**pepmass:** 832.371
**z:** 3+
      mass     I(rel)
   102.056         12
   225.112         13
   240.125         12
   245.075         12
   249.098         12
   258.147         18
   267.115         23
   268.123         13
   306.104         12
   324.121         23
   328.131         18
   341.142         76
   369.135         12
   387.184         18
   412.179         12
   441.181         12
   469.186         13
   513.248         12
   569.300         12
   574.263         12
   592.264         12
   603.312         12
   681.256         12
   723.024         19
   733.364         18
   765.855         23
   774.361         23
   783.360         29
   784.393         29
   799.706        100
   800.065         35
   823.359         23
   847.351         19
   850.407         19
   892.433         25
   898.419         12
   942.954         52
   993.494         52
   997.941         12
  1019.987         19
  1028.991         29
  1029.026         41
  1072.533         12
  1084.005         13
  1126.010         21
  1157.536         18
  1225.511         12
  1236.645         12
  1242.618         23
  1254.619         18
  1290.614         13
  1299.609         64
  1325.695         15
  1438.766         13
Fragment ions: 850.41 -> y7 | 1254.62 -> y10 | 784.39 -> y13²⁺ | 892.43 -> y15²⁺ | 942.95 -> y16²⁺ | 993.49 -> y17²⁺ | 1028.99 -> y18²⁺ | 1157.54 -> y20²⁺ | 823.36 -> b14²⁺ | 258.15 -> y2-H2O | 387.18 -> y3-NH3 | 1019.99 -> y18-H2O²⁺ | 1084.01 -> y19-H2O²⁺ | 341.14 -> b3-H3PO4 | 412.18 -> b4-H3PO4 | 774.36 -> b14-H3PO4²⁺ | 1126.01 -> b20-H3PO4²⁺ | 799.71 -> p-H3PO4³⁺ | 102.06 -> imm E
Assignment: T(ph)EQATTTDELAFTRPYGEQEK
How sure: highly likely
PTMs: phosphorylation on T1 | Protein match: Malate synthase A (aceB, P08997) | Residues: 2-22 | Organism: Escherichia coli | Precursor neutral mass: 2494.091 Da

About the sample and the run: Source organism: Escherichia coli. Sample details: extract: phosphopeptide enrichment. Digested with trypsin. The instrument in this experiment was TripleTOF 5600.